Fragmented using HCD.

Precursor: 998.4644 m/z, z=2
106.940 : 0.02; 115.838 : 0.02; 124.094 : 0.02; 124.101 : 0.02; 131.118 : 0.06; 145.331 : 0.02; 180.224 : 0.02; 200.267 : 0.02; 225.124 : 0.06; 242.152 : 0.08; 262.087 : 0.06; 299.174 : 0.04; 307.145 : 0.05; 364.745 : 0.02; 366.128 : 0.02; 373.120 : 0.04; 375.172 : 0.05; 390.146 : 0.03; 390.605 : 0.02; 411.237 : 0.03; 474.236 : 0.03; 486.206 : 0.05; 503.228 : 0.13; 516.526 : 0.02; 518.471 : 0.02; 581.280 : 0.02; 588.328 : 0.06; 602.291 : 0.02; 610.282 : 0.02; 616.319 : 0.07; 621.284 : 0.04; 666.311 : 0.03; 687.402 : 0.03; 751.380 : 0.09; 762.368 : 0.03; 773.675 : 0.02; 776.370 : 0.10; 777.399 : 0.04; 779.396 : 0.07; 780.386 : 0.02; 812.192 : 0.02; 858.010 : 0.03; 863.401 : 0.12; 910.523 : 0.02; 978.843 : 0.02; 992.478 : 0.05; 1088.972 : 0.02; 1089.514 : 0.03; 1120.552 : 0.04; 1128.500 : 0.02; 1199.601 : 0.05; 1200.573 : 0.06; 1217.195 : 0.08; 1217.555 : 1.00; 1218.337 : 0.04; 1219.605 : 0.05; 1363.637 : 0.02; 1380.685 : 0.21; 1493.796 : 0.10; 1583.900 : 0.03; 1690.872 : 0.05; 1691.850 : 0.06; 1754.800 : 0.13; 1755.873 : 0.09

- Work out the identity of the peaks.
  307.145 y2 +C[Carbamidomethyl]K, 776.370 y6, 863.401 y7 +S, 1217.555 y10 +PQE, 1754.800 y15, 242.152 b2 +LQ, 299.174 b3 +G, 503.228 b5 +GM[Oxidation], 616.319 b6 +L, 225.124 b2-NH3, 486.206 b5-NH3, 262.087 internal-GGM[Oxidation], 375.172 internal-GGM[Oxidation]L, 390.146 internal-QGGM[Oxidation]

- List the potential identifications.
  LQGGM[Oxidation]LYPQESPSREC[Carbamidomethyl]K
Match confidence: 0.99

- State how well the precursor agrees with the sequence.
  The calculated value is m/z 998.4668, and the resulting error is -2.4 ppm.

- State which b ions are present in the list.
  b2, b3, b5 and b6.

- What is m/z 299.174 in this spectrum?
  The signal at m/z 299.174 corresponds to b3, namely the first 3 residues (LQG), charge 1+.